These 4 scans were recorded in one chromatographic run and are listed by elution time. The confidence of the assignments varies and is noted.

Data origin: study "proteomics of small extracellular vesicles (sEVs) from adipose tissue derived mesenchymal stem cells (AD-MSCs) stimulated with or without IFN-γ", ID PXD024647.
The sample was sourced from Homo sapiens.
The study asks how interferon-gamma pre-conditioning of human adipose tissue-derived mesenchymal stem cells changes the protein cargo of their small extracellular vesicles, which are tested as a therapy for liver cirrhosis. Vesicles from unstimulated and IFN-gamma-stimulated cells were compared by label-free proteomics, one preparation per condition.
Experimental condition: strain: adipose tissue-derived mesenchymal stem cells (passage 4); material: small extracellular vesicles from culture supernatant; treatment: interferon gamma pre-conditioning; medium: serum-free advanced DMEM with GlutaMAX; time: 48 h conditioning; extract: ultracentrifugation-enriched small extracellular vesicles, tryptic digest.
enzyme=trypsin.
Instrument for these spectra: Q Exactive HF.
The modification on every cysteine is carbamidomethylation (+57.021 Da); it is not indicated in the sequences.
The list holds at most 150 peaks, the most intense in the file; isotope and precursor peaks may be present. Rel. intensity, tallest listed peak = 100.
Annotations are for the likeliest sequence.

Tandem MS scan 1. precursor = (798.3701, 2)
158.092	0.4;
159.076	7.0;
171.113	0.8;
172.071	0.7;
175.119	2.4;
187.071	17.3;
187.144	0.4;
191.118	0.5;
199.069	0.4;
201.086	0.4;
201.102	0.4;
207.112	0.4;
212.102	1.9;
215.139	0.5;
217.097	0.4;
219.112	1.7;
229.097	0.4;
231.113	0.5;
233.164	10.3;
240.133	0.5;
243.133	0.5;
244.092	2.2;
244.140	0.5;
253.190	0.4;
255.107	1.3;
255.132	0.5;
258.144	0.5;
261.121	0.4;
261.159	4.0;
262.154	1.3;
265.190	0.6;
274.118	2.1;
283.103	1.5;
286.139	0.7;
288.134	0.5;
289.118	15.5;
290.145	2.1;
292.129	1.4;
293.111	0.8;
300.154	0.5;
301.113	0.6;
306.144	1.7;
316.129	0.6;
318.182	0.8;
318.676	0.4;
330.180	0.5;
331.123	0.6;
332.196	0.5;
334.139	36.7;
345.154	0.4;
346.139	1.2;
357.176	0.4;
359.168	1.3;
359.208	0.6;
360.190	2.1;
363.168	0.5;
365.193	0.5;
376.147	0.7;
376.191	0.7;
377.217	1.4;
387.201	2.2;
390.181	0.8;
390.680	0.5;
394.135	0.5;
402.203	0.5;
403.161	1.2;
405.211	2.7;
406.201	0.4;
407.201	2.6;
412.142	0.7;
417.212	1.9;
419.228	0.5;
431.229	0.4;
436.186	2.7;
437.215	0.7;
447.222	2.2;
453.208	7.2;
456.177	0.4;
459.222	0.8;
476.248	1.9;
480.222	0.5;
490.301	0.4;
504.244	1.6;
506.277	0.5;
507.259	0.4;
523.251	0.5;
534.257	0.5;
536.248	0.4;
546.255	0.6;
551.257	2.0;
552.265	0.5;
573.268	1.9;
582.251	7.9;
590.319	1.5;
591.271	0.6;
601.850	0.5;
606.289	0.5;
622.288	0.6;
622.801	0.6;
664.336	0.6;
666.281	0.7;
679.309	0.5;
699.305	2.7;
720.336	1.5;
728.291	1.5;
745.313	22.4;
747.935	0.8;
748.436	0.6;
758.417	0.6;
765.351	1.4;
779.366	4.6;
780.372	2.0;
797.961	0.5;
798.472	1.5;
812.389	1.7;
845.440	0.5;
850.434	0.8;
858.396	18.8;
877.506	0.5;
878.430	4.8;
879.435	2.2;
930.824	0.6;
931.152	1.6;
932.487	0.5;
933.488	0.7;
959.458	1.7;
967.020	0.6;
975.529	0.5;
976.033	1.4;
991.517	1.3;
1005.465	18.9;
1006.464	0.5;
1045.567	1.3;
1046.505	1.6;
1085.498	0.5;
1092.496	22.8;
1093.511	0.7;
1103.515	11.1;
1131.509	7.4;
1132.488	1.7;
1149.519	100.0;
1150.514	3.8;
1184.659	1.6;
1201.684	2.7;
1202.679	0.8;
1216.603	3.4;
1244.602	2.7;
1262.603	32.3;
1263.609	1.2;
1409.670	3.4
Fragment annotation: 175.12 (y1+ +R); 290.15 (y2+ +S(fo)); 453.21 (y3+ +Y); 582.25 (y4+ +E); 745.31 (y5+ +Y); 858.40 (y6+ +L); 1005.47 (y7+ +F); 1092.50 (y8+ +S); 1149.52 (y9+ +G); 1262.60 (y10+ +L); 1409.67 (y11+ +F); 187.07 (b2+ +DA); 334.14 (b3+ +F); 447.22 (b4+ +L); 504.24 (b5+ +G); 591.27 (b6+ +S); 158.09 (y1-NH3+); 436.19 (y3-NH3+); 728.29 (y5-NH3+); 1131.51 (y9-H2O+); 1132.49 (y9-NH3+); 1244.60 (y10-H2O+); 622.80 (y10-H2O++); 316.13 (b3-H2O+); 573.27 (b6-H2O+); 720.34 (b7-H2O+); 159.08 (a2+); 306.14 (a3+); 419.23 (a4+); 476.25 (a5+); 171.11 (int. LG); 191.12 (int. AF-CO); 219.11 (int. AF); 233.16 (int. FL-CO); 240.13 (int. LGS-H2O); 258.14 (int. LGS); 261.16 (int. FL); 274.12 (int. GSF-H2O); 292.13 (int. GSF); 293.11 (int. YE); 318.18 (int. FLG); 332.20 (int. AFL); 405.21 (int. FLGS); 456.18 (int. YEY); 1006.46 (y7+ 13C); 1150.51 (y9+ 13C); 1263.61 (y10+ 13C)
Suggested sequence: DAFLGSFLYEYS(fo)R [good]
Organism: Bos taurus
Order taken from the database: D1-A2

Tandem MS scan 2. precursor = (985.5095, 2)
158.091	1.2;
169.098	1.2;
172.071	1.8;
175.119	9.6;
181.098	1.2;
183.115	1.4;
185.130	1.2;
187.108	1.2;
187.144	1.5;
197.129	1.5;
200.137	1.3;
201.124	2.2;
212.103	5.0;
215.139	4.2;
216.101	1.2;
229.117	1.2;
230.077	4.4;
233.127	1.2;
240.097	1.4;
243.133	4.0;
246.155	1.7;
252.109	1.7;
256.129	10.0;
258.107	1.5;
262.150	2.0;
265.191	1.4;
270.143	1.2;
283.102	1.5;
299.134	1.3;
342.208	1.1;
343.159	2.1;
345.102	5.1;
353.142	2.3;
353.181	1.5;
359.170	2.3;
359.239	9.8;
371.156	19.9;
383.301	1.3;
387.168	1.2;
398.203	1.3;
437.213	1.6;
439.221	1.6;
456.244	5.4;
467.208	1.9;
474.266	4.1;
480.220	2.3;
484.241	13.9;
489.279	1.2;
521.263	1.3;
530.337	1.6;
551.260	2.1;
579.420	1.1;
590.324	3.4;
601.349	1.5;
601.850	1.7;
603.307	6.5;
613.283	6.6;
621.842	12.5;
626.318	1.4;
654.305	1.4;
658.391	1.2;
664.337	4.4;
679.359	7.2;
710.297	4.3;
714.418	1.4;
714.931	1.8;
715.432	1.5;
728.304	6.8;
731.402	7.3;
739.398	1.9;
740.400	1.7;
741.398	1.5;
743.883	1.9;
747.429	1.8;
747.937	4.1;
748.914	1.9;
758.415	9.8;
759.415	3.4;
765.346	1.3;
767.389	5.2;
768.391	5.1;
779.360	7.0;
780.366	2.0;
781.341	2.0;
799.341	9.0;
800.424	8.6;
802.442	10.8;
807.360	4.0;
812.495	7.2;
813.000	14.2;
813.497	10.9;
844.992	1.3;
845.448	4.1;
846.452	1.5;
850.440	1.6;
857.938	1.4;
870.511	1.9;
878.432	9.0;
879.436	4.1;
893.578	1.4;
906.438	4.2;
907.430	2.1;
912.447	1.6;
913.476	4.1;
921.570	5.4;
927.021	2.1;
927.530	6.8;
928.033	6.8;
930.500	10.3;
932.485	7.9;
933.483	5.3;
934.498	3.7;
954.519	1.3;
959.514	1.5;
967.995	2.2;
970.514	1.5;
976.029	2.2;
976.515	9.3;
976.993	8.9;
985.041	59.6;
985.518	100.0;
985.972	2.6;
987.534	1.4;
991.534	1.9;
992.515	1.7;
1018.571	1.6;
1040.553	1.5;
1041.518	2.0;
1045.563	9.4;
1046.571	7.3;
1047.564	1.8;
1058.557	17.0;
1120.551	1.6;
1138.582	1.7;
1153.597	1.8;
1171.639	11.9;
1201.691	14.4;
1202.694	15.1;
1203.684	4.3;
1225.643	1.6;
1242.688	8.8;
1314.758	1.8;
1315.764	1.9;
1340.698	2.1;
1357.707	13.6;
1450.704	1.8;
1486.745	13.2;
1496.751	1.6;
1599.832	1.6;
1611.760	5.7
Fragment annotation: nothing assigned
Suggested sequence: no confident match

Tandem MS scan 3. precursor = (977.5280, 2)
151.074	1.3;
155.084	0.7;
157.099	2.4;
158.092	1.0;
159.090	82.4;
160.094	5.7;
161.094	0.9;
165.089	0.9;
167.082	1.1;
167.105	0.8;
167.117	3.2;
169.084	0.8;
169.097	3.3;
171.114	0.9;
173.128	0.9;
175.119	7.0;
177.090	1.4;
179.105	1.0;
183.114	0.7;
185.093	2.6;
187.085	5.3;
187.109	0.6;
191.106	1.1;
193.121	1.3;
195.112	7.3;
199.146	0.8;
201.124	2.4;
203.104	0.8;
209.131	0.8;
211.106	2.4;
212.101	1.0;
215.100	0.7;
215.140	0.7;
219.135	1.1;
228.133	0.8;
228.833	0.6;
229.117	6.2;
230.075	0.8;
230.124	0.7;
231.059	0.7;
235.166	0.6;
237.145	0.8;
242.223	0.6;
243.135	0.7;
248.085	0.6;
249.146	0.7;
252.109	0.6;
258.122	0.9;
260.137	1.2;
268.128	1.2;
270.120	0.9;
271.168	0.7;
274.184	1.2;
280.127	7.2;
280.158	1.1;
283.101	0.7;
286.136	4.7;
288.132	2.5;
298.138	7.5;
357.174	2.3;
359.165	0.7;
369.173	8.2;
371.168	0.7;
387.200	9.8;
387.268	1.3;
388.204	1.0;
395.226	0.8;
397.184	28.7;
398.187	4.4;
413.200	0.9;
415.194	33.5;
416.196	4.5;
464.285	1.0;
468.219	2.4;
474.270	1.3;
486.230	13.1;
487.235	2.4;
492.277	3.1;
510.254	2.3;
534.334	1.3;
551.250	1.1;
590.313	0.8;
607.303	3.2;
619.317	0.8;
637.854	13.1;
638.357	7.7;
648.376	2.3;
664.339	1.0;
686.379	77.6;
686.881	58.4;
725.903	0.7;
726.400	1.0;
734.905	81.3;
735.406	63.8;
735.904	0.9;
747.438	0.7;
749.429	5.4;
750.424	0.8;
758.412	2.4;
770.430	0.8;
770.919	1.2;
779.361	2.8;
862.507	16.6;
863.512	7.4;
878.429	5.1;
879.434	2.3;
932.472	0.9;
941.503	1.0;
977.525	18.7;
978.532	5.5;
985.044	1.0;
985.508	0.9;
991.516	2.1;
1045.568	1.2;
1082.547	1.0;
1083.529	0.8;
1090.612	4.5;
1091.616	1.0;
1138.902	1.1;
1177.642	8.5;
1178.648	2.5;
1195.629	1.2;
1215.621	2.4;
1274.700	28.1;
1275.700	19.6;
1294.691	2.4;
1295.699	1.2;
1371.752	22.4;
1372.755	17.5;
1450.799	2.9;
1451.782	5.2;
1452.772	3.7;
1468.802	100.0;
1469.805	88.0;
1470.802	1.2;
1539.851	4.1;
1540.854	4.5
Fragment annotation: 175.12 (y1+ +R); 274.18 (y2+ +V); 387.27 (y3+ +L); 534.33 (y4+ +F); 648.38 (y5+ +N); 749.43 (y6+ +T); 862.51 (y7+ +L); 1090.61 (y9+ +ID); 1177.64 (y10+ +S); 1274.70 (y11+ +P); 637.85 (y11++); 1371.75 (y12+ +P); 686.38 (y12++); 1468.80 (y13+ +P); 734.91 (y13++); 1539.85 (y14+ +A); 770.43 (y14++); 229.12 (b2+ +(fo)-VT); 415.19 (b3+ +W); 486.23 (b4+ +A); 158.09 (y1-NH3+); 1450.80 (y13-H2O+); 1451.78 (y13-NH3+); 725.90 (y13-H2O++); 211.11 (b2-H2O+); 397.18 (b3-H2O+); 468.22 (b4-H2O+); 201.12 (a2+); 387.20 (a3+); 167.12 (int. PP-CO); 169.10 (int. AP); 195.11 (int. PP); 230.12 (int. WA-CO); 258.12 (int. WA); 260.14 (int. TW-CO); 270.12 (int. TW-H2O); 288.13 (int. TW); 395.23 (int. PPSI); 413.20 (int. PSID); 474.27 (int. NFLV); 492.28 (int. PPPSI); 510.25 (int. PPSID); 607.30 (int. PPPSID); 159.09 (immonium W); 160.09 (immonium W 13C); 388.20 (a3+ 13C); 398.19 (b3-H2O+ 13C); 416.20 (b3+ 13C); 487.24 (b4+ 13C); 638.36 (y11++ 13C); 686.88 (y12++ 13C); 726.40 (y13-H2O++ 13C); 735.41 (y13++ 13C); 735.90 (y13++ 13C2); 863.51 (y7+ 13C); 1091.62 (y9+ 13C); 1178.65 (y10+ 13C); 1275.70 (y11+ 13C); 1372.76 (y12+ 13C); 1469.81 (y13+ 13C); 1470.80 (y13+ 13C2); 1540.85 (y14+ 13C)
Suggested sequence: (fo)-VTWAPPPSIDLTNFLVR [fair]; VT(fo)WAPPPSIDLTNFLVR [speculative]
Positional isomers that this scan does not fully resolve.
Organism: Homo sapiens

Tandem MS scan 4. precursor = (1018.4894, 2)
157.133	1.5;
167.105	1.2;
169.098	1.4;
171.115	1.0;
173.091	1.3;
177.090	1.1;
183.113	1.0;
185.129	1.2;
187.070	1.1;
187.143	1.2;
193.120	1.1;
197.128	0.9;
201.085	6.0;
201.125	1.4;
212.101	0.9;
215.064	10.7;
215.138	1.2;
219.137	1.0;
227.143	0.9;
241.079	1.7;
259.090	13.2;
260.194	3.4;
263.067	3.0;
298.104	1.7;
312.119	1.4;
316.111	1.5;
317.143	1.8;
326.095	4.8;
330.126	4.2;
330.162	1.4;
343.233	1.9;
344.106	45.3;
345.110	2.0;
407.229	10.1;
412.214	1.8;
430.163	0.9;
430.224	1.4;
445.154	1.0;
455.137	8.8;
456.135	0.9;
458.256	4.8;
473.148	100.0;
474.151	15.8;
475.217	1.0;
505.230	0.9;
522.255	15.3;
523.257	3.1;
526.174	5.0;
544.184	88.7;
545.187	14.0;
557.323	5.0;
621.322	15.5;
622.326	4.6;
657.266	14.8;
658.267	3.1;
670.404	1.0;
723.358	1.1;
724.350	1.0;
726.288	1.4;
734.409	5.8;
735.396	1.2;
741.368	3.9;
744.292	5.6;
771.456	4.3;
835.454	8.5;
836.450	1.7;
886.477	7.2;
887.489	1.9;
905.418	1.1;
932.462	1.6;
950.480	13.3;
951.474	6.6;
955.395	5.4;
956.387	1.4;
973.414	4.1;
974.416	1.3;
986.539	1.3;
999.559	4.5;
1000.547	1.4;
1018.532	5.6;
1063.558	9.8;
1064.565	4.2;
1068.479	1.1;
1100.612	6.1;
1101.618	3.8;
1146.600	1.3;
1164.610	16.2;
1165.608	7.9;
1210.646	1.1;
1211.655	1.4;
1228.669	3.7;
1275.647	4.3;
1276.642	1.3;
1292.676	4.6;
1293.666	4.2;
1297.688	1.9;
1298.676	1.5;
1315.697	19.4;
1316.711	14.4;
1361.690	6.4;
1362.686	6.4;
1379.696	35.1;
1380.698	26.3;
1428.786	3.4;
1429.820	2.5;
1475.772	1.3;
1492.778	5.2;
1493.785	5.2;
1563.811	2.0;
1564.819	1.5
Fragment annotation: 260.19 (y2+ +IK); 407.23 (y3+ +M(ox)); 522.26 (y4+ +D); 621.32 (y5+ +V); 734.41 (y6+ +I); 835.45 (y7+ +T); 950.48 (y8+ +D); 1063.56 (y9+ +I); 1164.61 (y10+ +T); 1292.68 (y11+ +Q); 1379.70 (y12+ +S); 1492.78 (y13+ +I); 1563.81 (y14+ +A); 215.06 (b2+ +(fo)-DA); 344.11 (b3+ +E); 473.15 (b4+ +E); 544.18 (b5+ +A); 657.27 (b6+ +I); 744.29 (b7+ +S); 973.41 (b9+ +QT); 343.23 (y3-CH4SO+); 458.26 (y4-CH4SO+); 505.23 (y4-NH3+); 557.32 (y5-CH4SO+); 670.40 (y6-CH4SO+); 771.46 (y7-CH4SO+); 886.48 (y8-CH4SO+); 932.46 (y8-H2O+); 999.56 (y9-CH4SO+); 1100.61 (y10-CH4SO+); 1146.60 (y10-H2O+); 1228.67 (y11-CH4SO+); 1275.65 (y11-NH3+); 1315.70 (y12-CH4SO+); 1361.69 (y12-H2O+); 1362.69 (y12-NH3+); 1428.79 (y13-CH4SO+); 326.10 (b3-H2O+); 455.14 (b4-H2O+); 526.17 (b5-H2O+); 726.29 (b7-H2O+); 955.40 (b9-H2O+); 956.39 (b9-NH3+); 1068.48 (b10-H2O+); 187.07 (a2+); 316.11 (a3+); 445.15 (a4+); 157.13 (int. AI-CO); 173.09 (int. AE-CO); 185.13 (int. AI); 187.14 (int. TI-CO); 197.13 (int. TI-H2O); 201.09 (int. AE); 215.14 (int. TI); 241.08 (int. EE-H2O); 259.09 (int. EE); 263.07 (int. DM(ox)); 312.12 (int. AEE-H2O); 317.14 (int. SQT); 330.13 (int. AEE); 330.16 (int. TID); 430.22 (int. ISQT); 475.22 (int. IVDM(ox)); 345.11 (b3+ 13C); 474.15 (b4+ 13C); 523.26 (y4+ 13C); 545.19 (b5+ 13C); 622.33 (y5+ 13C); 658.27 (b6+ 13C); 836.45 (y7+ 13C); 974.42 (b9+ 13C); 1064.57 (y9+ 13C); 1101.62 (y10-CH4SO+ 13C); 1165.61 (y10+ 13C); 1276.64 (y11-NH3+ 13C); 1316.71 (y12-CH4SO+ 13C); 1380.70 (y12+ 13C); 1493.79 (y13+ 13C); 1564.82 (y14+ 13C)
Suggested sequence: (fo)-DAEEAISQTIDTIVDM(ox)IK [good]
Organism: Homo sapiens
Order taken from the database: D1-A2, I17-K18